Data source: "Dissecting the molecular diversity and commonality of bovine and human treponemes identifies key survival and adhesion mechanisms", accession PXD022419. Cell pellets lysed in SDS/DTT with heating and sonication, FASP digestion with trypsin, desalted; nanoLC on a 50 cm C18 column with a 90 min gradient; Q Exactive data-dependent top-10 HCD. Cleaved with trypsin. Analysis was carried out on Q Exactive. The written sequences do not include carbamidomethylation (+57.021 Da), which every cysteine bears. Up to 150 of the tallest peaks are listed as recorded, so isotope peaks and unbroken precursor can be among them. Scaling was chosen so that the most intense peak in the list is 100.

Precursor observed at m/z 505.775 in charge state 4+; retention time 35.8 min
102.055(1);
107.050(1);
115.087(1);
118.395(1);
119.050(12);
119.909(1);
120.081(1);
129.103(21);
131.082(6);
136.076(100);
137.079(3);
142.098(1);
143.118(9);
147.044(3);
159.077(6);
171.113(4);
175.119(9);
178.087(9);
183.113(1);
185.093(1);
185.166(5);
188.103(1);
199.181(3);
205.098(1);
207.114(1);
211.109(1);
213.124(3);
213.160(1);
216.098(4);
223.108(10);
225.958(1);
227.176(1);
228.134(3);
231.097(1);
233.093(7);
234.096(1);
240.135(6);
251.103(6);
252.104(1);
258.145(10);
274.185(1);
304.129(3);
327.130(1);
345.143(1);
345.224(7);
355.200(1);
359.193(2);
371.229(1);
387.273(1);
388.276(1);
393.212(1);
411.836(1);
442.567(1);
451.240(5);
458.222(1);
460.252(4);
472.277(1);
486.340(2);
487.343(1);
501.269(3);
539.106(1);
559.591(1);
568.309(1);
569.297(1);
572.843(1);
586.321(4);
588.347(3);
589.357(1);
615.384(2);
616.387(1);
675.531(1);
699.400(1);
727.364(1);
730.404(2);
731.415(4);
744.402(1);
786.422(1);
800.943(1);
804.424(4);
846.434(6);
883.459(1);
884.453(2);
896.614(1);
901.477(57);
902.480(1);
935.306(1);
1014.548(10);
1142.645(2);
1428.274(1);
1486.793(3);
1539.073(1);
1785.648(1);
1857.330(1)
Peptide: YSAVINTEKIPSEKDAVR, probability 99%
PTMs: none
Calculated monoisotopic mass: 2019.0637 Da
Neutral mass: 2019.071 Da
Ions assigned:
- immonium E, 102.06
- internal-SA-CO, 131.08
- immonium Y, 136.08
- immonium Y iso1, 137.08
- internal-AV-CO, 143.12
- internal-SA, 159.08
- internal-AV, 171.11
- y1, 175.12
- internal-PS, 185.09
- internal-VI-CO, 185.17
- internal-NT-CO, 188.10
- internal-VI, 213.16
- internal-NT, 216.10
- a2, 223.11
- internal-IN, 228.13
- internal-TE, 231.10
- b2-H2O, 233.09
- b2-H2O iso1, 234.10
- internal-EK-H2O, 240.14
- b2, 251.10
- b2 iso1, 252.10
- internal-EK, 258.15
- y2, 274.19
- b3-H2O, 304.13
- internal-NTE-H2O, 327.13
- internal-NTE, 345.14
- y3, 345.22
- y6++, 359.19
- internal-EKI, 371.23
- y8++, 451.24
- internal-INTE, 458.22
- y4, 460.25
- internal-TEKI, 472.28
- p-H2O++++, 501.27
- y5, 588.35
- y7-H2O, 786.42
- y7, 804.42
- y8-H2O, 883.46
- y8-NH3, 884.45
- y8, 901.48
- y8 iso1, 902.48
- y9, 1014.55
- y10, 1142.65
- y13, 1486.79